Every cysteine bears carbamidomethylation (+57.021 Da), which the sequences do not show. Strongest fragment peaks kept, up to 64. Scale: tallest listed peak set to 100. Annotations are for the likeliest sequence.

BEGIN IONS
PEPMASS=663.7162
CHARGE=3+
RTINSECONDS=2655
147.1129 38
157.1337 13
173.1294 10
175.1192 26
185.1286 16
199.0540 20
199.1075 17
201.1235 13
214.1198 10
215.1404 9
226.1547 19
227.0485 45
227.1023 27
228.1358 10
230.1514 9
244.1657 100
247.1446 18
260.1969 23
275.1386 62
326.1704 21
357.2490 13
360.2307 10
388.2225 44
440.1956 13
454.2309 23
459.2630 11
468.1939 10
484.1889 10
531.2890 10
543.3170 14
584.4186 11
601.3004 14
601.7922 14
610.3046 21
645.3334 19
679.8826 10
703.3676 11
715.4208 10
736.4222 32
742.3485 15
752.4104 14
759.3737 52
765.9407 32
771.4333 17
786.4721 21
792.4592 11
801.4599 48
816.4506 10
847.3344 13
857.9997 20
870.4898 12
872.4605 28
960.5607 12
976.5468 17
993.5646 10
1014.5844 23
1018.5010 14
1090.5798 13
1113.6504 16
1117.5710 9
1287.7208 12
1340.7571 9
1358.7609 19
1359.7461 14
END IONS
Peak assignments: 147.1129 -> y1 | 244.1657 -> y2 | 357.2490 -> y3 | 584.4186 -> y5 | 786.4721 -> y7 | 1014.5844 -> y9 | 1113.6504 -> y10 | 715.4208 -> y13²⁺ | 765.9407 -> y14²⁺ | 801.4599 -> y15²⁺ | 857.9997 -> y16²⁺ | 275.1386 -> b2 | 388.2225 -> b3 | 459.2630 -> b4 | 1090.5798 -> b10 | 703.3676 -> b13²⁺ | 226.1547 -> y2-H2O | 792.4592 -> y15-H2O²⁺ | 247.1446 -> a2 | 360.2307 -> a3 | 157.1337 -> int(IA-CO) | 173.1294 -> int(IS-CO) | 185.1286 -> int(IA) | 201.1235 -> int(IS) | 230.1514 -> int(TK)
Best match: [+27.9949]-FVIATSTKVDISDVKIPK, 0.85
Modifications: formylation on the N-terminus
Calculated monoisotopic mass: 1988.1194 Da
Error: +3.7 ppm
Share of listed intensity explained: 47%
Bond coverage: 12 of 17
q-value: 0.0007
Precursor neutral mass: 1988.127 Da
Order not fixed by the main ion series: F1-V2, S6-K8, S12-D13, V14-K15

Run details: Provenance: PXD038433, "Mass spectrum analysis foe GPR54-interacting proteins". The sample is from Mus musculus. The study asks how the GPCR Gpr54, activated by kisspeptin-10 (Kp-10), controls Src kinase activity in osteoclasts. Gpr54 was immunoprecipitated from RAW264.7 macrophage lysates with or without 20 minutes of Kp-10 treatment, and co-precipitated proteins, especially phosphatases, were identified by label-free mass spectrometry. The sample: strain: RAW264.7; material: macrophage cell line whole-cell lysate; time: 20 minutes; extract: anti-Gpr54 immunoprecipitation, on-bead tryptic digest. The enzyme used for digestion was trypsin. The mass spectrometer used was Q Exactive, with HCD as the fragmentation method.